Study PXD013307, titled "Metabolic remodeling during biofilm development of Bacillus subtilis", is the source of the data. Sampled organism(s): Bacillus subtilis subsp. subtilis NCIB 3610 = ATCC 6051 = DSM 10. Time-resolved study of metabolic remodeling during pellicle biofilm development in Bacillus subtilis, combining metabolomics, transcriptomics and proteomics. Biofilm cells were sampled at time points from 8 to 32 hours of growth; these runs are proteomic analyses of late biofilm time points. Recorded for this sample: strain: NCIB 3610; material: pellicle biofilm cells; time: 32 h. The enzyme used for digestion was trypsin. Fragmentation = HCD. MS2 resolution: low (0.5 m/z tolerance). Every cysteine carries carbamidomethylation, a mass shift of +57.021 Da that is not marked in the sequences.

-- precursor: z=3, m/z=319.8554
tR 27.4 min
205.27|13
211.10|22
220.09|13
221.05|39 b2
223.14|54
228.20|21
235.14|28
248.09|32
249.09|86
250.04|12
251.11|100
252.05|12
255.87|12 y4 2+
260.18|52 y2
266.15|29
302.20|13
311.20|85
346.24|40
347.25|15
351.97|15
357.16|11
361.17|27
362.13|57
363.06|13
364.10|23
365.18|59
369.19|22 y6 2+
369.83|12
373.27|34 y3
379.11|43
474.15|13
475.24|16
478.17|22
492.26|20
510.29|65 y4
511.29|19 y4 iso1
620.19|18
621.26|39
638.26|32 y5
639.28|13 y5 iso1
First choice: GYVQHLLK
Probability correct: 0.99
Mods: none | Elemental formula: C45H72N12O11 | Explained intensity: 23% | Cleavages seen: 5 of 7 | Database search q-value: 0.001 | Species: Bacillus subtilis | Observed mass: 956.544 Da | Order not shown by the fragments: G1-Y2, L7-K8